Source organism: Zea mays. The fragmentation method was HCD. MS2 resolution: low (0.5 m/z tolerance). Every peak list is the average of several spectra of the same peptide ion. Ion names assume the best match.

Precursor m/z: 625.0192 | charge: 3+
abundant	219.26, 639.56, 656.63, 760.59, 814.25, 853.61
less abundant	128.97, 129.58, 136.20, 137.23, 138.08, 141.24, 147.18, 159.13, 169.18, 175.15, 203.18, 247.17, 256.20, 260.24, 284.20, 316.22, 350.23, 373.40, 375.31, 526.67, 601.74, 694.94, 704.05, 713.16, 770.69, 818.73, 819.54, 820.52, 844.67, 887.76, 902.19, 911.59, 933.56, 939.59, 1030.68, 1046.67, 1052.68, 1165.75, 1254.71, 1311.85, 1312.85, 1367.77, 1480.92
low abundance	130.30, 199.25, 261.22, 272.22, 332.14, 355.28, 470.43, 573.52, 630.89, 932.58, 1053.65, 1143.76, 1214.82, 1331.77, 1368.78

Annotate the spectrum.
147.18 y1 +K
260.24 y2 +L
373.40 y3 +L
573.52 y5 +SI
844.67 y7 +RD
1030.68 y9 +AD
1143.76 y10 +L
1214.82 y11 +A
1311.85 y12 +P
656.63 y12^2+
713.16 y13^2+ +L
770.69 y14^2+ +D
814.25 y15^2+ +S
887.76 y16^2+ +F
247.17 b2 +VF
355.28 y3-H2O
704.05 y13-H2O^2+
316.22 b3-H2O
219.26 a2
1312.85 y12 isotope

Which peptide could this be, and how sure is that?
VFSDLPALADRDSILLK (99%)